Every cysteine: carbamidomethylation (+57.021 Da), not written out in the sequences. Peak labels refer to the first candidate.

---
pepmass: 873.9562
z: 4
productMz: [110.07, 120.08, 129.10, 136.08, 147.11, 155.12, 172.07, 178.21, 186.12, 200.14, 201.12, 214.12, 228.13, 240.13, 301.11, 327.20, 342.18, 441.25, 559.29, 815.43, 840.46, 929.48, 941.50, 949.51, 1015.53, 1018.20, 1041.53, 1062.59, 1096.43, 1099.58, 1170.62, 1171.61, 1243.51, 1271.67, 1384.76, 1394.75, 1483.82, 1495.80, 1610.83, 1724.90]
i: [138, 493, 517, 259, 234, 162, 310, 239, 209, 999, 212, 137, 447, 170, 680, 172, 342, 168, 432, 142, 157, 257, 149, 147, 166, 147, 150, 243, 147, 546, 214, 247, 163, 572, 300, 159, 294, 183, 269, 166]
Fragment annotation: nothing assigned
Putative peptide: no peptide assigned
Precursor neutral mass: 3491.796 Da

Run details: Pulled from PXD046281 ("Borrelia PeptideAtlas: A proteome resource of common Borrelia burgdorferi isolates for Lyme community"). This sample is of Borreliella burgdorferi origin. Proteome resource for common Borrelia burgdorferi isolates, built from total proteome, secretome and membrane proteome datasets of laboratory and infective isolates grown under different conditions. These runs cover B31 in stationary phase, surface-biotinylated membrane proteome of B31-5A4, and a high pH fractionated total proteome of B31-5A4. Recorded for this sample: run type: fraction series; strain: B31-5A4; extract: total proteome, high pH reversed-phase fractionation; fraction: fraction 13.